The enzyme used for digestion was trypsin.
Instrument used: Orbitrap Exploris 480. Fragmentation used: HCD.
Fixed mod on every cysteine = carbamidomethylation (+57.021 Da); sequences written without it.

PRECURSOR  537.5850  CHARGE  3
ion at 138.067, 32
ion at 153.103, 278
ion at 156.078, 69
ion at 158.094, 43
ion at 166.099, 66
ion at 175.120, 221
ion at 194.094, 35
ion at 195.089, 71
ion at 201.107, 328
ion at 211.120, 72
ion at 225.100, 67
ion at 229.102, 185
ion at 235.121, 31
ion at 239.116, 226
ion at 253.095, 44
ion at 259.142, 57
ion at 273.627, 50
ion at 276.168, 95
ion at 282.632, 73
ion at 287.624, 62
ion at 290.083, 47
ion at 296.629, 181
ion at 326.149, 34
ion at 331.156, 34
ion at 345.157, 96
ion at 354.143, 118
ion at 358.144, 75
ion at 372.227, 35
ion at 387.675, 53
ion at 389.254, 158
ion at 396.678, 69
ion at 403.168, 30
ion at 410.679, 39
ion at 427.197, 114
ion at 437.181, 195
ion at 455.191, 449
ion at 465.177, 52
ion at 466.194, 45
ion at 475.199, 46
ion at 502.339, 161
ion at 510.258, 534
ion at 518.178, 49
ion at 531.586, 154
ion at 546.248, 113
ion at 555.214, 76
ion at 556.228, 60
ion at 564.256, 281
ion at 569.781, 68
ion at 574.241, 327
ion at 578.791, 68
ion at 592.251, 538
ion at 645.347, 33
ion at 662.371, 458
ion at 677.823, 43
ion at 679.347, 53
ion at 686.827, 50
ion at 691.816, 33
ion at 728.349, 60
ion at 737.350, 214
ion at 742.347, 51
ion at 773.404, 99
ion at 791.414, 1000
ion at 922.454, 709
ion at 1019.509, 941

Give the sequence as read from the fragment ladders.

The 3+ precursor at m/z 537.5850 corresponds to a neutral mass of 1609.733 Da.

y series, C-terminal residue first, counted from water plus a proton (19.018):
y1 175.120: +156.102 = R
y2 276.168: +101.048 = T
y3 389.254: +113.086 = L/I
y4 502.339: +113.085 = L/I
y5 662.371: +160.032 = C(+57.02)
y6 791.414: +129.043 = tentatively E
y7 922.454: +131.040 = M
y8 1019.509: +97.055 = P
Mass difference, last y ion to MH+: 591.23 = an unresolved gap

b series read N-terminus first; origin at a proton (1.007):
b2 239.116: +238.109 = possibly H + T (order not shown)
b4 455.191: +216.075 = possibly D + T, or E + S (order not shown)
b5 592.251: +137.060 = H

Sequence with mass gaps: [238.109 Da][216.075 Da]HPM[129.043 Da]CLLTR. Each L may be isoleucine.

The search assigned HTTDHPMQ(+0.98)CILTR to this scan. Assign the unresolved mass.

238.109: HT, 238.107 by calculation
216.075: TD, 216.075 by calculation
129.043: Q(+0.98), 129.043 by calculation
Peptide mass: 1609.734 Da (calculated).

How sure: confident, 99%
Fragment annotation: 158.094 [y1-NH3], 175.120 [y1], 201.107 [internal PM-CO], 211.120 [a2], 225.100 [internal DH-CO], 229.102 [internal PM], 235.121 [internal HP], 239.116 [b2], 253.095 [internal DH], 259.142 [y2-NH3], 276.168 [y2], 287.624 [b5-H2O^2], 290.083 [internal Q(+0.98)C], 296.629 [b5^2], 345.157 [b6^2], 354.143 [internal TDH], 358.144 [internal PMQ(+0.98)], 372.227 [y3-NH3], 389.254 [y3], 403.168 [internal Q(+0.98)CI], 410.679 [b7^2], 427.197 [a4], 437.181 [b4-H2O], 455.191 [b4], 466.194 [b8-H2O^2], 475.199 [b8^2], 502.339 [y4], 510.258 [y8^2], 518.178 [internal PMQ(+0.98)C], 531.586 [precursor-H2O^3], 555.214 [b9^2], 564.256 [a5], 569.781 [y9-H2O^2], 574.241 [b5-H2O], 578.791 [y9^2], 592.251 [b5], 645.347 [y5-NH3], 662.371 [y5], 677.823 [y11-H2O^2], 686.827 [y11^2], 728.349 [y12-H2O^2], 737.350 [y12^2], 773.404 [y6-H2O], 791.414 [y6], 922.454 [y7], 1019.509 [y8]